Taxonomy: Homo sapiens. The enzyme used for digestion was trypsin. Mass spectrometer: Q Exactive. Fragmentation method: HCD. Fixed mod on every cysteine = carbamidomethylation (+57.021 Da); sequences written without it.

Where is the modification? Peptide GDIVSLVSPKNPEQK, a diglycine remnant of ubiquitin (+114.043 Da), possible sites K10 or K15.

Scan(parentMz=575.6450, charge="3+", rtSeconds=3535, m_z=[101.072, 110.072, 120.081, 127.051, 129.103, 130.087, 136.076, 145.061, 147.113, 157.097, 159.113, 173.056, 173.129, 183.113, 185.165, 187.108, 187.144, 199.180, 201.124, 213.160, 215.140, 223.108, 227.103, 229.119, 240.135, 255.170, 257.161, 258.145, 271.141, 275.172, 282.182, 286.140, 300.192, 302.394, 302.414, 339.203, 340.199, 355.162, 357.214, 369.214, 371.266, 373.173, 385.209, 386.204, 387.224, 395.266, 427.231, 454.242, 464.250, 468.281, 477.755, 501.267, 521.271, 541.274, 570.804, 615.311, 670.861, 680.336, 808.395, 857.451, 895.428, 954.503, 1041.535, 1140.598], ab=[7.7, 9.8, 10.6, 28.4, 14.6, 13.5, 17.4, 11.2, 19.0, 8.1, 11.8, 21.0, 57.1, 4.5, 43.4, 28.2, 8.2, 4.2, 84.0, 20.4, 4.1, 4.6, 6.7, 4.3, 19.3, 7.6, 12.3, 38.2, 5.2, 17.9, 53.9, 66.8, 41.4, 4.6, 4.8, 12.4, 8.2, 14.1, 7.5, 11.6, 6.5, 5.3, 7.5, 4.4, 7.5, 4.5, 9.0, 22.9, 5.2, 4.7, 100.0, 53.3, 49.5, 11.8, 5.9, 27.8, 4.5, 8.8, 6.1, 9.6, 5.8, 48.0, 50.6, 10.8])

The position is K10, as in GDIVSLVSPK[GG]NPEQK. The ions y1 at 147.113, y2 at 275.172 and y4 at 501.267 fit K10 and not K15.

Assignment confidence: 99%
Labelled peaks:
101.072: Q immonium
129.103: y1-18
130.087: y1-17
145.061: a2
147.113: y1
159.113: internal-VS-28
173.056: b2
173.129: internal-SL-28
183.113: internal-SL-18
185.165: internal-IV-28
187.108: internal-VS
201.124: internal-SL
213.160: internal-IV
227.103: internal-PE
229.119: internal-DI
257.161: y2-18
258.145: a3
275.172: y2
282.182: internal-IVS-18
286.140: b3
300.192: internal-IVS
340.199: internal-PK[GG]
355.162: internal-PEQ
357.214: a4
385.209: b4
386.204: y3-18
387.224: internal-SLVS
427.231: internal-SPK[GG]
454.242: internal-PK[GG]N
477.755: y7^2+
501.267: y4
521.271: y8^2+
541.274: internal-SPK[GG]N
570.804: y9^2+
615.311: y5
670.861: y11^2+
680.336: internal-PK[GG]NPE
808.395: internal-PK[GG]NPEQ
857.451: y6
954.503: y7
1041.535: y8
1140.598: y9